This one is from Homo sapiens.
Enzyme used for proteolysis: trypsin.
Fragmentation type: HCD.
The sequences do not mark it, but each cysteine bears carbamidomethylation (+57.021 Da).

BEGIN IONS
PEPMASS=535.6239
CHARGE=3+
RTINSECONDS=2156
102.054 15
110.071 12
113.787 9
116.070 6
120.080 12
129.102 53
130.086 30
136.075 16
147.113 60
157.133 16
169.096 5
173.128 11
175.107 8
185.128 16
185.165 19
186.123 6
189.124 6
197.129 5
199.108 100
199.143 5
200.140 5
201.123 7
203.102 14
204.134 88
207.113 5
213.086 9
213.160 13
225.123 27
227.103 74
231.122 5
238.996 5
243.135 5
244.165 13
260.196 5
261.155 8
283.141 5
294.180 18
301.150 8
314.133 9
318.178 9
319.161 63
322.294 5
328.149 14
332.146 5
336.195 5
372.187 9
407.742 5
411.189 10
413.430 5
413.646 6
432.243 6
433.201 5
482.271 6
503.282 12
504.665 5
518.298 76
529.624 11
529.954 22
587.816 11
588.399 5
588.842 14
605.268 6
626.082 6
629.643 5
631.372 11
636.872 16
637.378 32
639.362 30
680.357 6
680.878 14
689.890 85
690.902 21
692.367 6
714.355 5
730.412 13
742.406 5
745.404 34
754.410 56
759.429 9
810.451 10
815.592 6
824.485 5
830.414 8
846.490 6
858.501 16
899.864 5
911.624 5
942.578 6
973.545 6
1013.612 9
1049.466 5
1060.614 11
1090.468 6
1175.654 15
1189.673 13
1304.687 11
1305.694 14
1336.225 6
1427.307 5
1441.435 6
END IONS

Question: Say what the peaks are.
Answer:
* 147.11 = y1 +K
* 204.13 = y2 +G
* 319.16 = y3 +N(deam)
* 432.24 = y4 +L
* 503.28 = y5 +A
* 942.58 = y9
* 1013.61 = y10 +A
* 588.84 = y11 2+ +Y
* 639.36 = y12 2+ +T
* 689.89 = y13 2+ +T
* 754.41 = y14 2+ +E
* 227.10 = b2 +PE
* 328.15 = b3 +T
* 129.10 = y1-H2O
* 130.09 = y1-NH3
* 186.12 = y2-H2O
* 301.15 = y3-H2O
* 680.88 = y13-H2O 2+
* 745.40 = y14-H2O 2+
* 411.19 = b4-H2O
* 692.37 = b13-H2O 2+
* 199.11 = a2
* 529.62 = precursor-H2O 3+
* 529.95 = precursor-NH3 3+
* 157.13 = int. LA-CO
* 175.11 = int. TT-CO
* 185.13 = int. LA
* 203.10 = int. TT
* 314.13 = int. ETT-H2O
* 332.15 = int. ETT
* 102.05 = immonium E
* 136.08 = immonium Y

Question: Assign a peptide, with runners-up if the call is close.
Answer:
1. PETTYAVRLAALN(deam)GK | confident, 99%

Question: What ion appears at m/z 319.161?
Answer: m/z 319.161, ion y3, the last 3 residues (NGK), charge 1+.

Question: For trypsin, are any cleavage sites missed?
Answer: Missed cleavages: 1; C-terminal to R8.

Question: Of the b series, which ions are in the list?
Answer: b2 and b3.

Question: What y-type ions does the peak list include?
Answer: y1, y2, y3, y4, y5, y9, y10, y11, y12, y13 and y14.